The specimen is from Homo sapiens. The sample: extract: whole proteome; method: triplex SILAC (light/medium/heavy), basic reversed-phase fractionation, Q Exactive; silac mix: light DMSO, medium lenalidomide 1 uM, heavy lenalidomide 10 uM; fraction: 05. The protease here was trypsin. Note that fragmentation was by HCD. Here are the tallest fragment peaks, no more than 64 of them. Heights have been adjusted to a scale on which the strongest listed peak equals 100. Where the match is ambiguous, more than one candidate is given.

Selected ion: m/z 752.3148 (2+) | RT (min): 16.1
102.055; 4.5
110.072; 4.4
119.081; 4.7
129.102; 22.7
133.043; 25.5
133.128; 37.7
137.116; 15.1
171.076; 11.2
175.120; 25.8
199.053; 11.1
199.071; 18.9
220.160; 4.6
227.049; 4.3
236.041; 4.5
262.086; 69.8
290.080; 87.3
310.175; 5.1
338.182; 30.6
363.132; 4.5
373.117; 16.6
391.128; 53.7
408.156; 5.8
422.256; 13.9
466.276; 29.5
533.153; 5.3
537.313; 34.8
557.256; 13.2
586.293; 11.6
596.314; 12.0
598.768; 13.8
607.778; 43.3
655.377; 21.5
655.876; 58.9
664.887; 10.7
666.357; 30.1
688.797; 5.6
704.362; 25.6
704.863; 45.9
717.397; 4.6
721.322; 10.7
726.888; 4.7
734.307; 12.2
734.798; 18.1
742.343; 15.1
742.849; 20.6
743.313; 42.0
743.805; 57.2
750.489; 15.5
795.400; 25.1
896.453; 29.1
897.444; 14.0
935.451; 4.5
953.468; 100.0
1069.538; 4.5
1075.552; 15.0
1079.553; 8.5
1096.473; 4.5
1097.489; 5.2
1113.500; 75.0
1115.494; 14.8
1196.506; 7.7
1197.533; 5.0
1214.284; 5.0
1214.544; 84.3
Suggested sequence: C[Carbamidomethyl]ETC[Carbamidomethyl]GTEEAKYR
Certainty: 0.99
Modified residues: carbamidomethylation on C1 and carbamidomethylation on C4
Bond coverage: 10 of 11
Observed mass: 1502.615 Da
Order taken from the database: C1-E2
Explained peaks: E immonium (102.055) | a1 (133.043) | y1 (175.120) | a2 (262.086) | b2 (290.080) | y2 (338.182) | a3 (363.132) | b3-H2O (373.117) | b3 (391.128) | y3 (466.276) | b4-H2O (533.153) | y4 (537.313) | y9(2+) (557.256) | y10-H2O(2+) (598.768) | y10(2+) (607.778) | y5 (666.357) | precursor-H2O(2+) (743.313) | precursor-NH3(2+) (743.805) | y6 (795.400) | y7 (896.453) | y8-H2O (935.451) | y8 (953.468) | y9-NH3 (1096.473) | y9 (1113.500) | y10 (1214.544)